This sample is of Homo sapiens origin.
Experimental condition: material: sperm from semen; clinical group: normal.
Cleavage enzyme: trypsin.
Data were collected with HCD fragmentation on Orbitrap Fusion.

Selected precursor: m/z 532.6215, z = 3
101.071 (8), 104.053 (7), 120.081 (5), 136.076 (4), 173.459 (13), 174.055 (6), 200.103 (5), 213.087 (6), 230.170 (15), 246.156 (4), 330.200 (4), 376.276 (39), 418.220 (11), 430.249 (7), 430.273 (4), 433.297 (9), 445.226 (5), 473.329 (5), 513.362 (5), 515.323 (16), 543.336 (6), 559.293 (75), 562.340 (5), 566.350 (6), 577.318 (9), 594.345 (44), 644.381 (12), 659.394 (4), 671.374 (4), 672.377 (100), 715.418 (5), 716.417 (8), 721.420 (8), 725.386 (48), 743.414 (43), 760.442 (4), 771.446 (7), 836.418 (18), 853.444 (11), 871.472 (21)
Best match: (+229.16)-AEELAQMW(+31.99)K(+229.16)
How sure: 90%
PTMs: a TMT 6/10/11-plex tag on the N-terminus, dioxidation on W8 and a TMT 6/10/11-plex tag on K9 | Formula: C65[13C]8H116N14[15N]2O21S | Calculated mass: 1594.8431 Da | Mass error: -0.3 ppm | Matched intensity: 76% | Cleavages seen: 7 of 8 | Measured neutral mass: 1594.843 Da
Labelled peaks:
mz,ion
672.377,b4
559.293,b3
725.386,y3
594.345,y2
743.414,b5
376.276,y1
871.472,b6
836.418,y4-NH3
230.170,intact tag
644.381,a4
853.444,y4
577.318,y2-NH3
101.071,Q immonium
104.053,M immonium
430.249,b2
200.103,int AQ
715.418,a5